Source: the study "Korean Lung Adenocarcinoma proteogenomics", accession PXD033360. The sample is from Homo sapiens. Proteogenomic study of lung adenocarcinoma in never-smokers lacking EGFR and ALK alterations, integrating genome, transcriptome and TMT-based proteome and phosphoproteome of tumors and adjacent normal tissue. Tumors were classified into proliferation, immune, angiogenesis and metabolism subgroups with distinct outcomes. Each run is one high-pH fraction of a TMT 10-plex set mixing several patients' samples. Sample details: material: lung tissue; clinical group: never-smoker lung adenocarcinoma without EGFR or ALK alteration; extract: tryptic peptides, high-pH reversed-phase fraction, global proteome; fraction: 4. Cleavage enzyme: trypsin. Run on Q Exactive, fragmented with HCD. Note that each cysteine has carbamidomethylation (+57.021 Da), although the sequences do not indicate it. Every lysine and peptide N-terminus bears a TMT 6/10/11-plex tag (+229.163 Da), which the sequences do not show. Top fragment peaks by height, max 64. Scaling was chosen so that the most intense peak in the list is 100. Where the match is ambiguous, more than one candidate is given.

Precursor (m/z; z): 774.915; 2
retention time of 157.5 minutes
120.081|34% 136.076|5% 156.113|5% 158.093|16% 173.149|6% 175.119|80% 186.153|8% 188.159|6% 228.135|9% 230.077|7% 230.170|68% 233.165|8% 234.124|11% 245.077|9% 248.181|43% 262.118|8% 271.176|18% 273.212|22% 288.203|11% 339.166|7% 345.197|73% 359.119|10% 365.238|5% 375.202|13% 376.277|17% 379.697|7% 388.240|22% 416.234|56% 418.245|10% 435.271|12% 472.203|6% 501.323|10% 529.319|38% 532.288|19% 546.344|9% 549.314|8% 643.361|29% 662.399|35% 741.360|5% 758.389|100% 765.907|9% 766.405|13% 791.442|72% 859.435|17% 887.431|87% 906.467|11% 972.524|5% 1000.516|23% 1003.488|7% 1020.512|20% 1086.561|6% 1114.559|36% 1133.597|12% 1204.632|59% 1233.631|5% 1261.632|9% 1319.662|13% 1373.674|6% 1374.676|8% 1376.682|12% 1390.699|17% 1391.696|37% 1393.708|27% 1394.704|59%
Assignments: 120.08 immonium F, 158.09 y1-NH3, 175.12 y1, 228.14 internal-LN, 230.08 internal-ND, 230.17 intact tag, 234.12 internal-NF-CO, 245.08 internal-DE, 262.12 internal-NF, 271.18 y2-NH3, 288.20 y2, 345.20 b1, 359.12 internal-NDE, 375.20 internal-INF, 388.24 a2, 416.23 b2, 418.25 y3-NH3, 435.27 y3, 472.20 internal-LNDE, 501.32 a3, 529.32 b3, 532.29 y4-NH3, 549.31 y4, 643.36 b4, 662.40 y5, 741.36 b5-NH3, 758.39 b5, 765.91 prec-H2O++, 766.41 prec-NH3++, 791.44 y6, 859.44 a6, 887.43 b6, 906.47 y7, 972.52 a7, 1000.52 b7, 1003.49 y8-NH3, 1020.51 y8, 1086.56 a8, 1114.56 b8, 1133.60 y9, 1204.63 y10, 1233.63 a9, 1261.63 b9
Sequence: DALNDEINFLR, near certain, 99%
PTMs: only the fixed ones; Chemical formula: C65[13C]4H110N17[15N]O22; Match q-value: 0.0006; Organism: Homo sapiens; Neutral mass: 1547.815 Da